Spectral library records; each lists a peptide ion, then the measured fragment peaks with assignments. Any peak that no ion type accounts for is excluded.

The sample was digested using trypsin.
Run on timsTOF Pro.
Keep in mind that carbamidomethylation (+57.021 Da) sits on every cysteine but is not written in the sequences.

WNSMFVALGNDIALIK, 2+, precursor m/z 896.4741
284.10 = 22 = b2-NH3
301.13 = 25 = b2
366.15 = 11 = internal SMF
370.15 = 22 = b3-H2O
371.13 = 11 = b3-NH3
388.16 = 66 = b3
444.32 = 28 = y4
502.17 = 14 = b4-NH3
648.27 = 10 = b5-H2O
666.27 = 18 = b5
737.34 = 17 = a6
748.31 = 34 = b6-NH3
765.35 = 23 = b6
786.46 = 12 = y7
819.35 = 11 = b7-NH3
836.37 = 13 = b7
843.49 = 100 = y8
956.58 = 27 = y9
1027.62 = 92 = y10
1126.68 = 46 = y11
Posterior probability: 0.99